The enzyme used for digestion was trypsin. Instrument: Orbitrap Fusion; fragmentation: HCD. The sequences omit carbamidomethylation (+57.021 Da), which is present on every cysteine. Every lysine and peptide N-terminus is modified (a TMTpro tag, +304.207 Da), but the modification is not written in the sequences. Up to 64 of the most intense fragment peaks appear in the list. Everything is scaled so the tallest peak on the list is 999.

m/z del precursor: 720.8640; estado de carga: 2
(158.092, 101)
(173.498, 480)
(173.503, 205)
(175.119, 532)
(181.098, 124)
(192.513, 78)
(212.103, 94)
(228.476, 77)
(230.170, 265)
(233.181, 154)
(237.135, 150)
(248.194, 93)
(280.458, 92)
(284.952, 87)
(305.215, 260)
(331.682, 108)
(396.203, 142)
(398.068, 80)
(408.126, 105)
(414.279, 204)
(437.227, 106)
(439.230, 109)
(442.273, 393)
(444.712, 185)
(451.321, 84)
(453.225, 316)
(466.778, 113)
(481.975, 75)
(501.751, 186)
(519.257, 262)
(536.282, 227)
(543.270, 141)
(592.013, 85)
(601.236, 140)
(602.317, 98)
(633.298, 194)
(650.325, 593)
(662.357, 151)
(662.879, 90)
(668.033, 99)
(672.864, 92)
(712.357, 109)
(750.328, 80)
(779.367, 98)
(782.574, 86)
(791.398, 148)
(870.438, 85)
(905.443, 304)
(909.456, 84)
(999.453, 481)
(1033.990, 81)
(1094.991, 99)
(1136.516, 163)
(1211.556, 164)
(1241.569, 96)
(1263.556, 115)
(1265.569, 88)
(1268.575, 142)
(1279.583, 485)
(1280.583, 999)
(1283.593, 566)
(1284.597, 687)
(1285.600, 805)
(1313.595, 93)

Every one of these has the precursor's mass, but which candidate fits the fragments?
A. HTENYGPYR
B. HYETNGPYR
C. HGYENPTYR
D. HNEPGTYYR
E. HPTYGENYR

The answer is C, HGYENPTYR. Count the b and y ions that match: 3 for A, 3 for B, 13 for C, 3 for D and 3 for E.

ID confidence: 99%
Peak annotations:
* 175.119 = y1
* 439.230 = y3
* 536.282 = y4
* 650.325 = y5
* 779.367 = y6
* 999.453 = y8
* 442.273 = b1
* 662.357 = b3
* 791.398 = b4
* 396.203 = b4++
* 905.443 = b5
* 453.225 = b5++
* 501.751 = b6++
* 158.092 = y1-NH3
* 519.257 = y4-NH3
* 633.298 = y5-NH3
* 444.712 = b5-NH3++
* 543.270 = b7-H2O++
* 414.279 = a1
* 305.215 = intact tag